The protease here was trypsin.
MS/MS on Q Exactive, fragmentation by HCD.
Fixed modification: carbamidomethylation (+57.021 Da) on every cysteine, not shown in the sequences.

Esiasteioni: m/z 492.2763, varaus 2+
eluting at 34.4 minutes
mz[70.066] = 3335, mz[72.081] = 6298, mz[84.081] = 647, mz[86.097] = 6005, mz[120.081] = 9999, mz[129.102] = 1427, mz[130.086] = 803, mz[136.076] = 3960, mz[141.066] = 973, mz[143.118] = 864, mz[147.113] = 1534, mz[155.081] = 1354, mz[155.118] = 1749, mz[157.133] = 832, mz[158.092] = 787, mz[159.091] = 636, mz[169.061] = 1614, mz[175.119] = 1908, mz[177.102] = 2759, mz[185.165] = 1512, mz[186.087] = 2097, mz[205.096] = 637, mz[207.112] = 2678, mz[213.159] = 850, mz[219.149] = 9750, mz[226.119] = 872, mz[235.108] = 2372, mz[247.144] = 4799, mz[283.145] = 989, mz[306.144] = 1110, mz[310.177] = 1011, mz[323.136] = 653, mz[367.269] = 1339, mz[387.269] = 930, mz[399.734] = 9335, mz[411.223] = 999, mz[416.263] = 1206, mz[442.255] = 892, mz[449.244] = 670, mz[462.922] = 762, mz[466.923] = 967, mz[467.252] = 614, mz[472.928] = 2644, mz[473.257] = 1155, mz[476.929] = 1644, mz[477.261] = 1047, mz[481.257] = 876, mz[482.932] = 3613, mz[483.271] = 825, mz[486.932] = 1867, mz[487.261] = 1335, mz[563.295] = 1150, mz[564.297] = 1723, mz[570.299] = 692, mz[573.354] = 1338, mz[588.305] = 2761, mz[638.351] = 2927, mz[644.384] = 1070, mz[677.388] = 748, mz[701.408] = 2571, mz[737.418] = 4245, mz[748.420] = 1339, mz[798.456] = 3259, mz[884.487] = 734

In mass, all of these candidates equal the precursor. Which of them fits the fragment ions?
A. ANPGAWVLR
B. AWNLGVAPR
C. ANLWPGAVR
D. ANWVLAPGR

Option A: ANPGAWVLR. b and y ions matched in the spectrum: 9 for A, 1 for B, 4 for C and 4 for D.

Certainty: 99%
Peak identities: 175.119 -> y1 | 387.269 -> y3 | 573.354 -> y4 | 644.384 -> y5 | 701.408 -> y6 | 798.456 -> y7 | 399.734 -> y7²⁺ | 186.087 -> b2 | 283.145 -> b3 | 169.061 -> b2-NH3 | 323.136 -> b4-NH3 | 158.092 -> a2 | 483.271 -> parent-H2O²⁺ | 226.119 -> internal PGA | 70.066 -> P immonium | 72.081 -> V immonium | 86.097 -> L/I immonium | 159.091 -> W immonium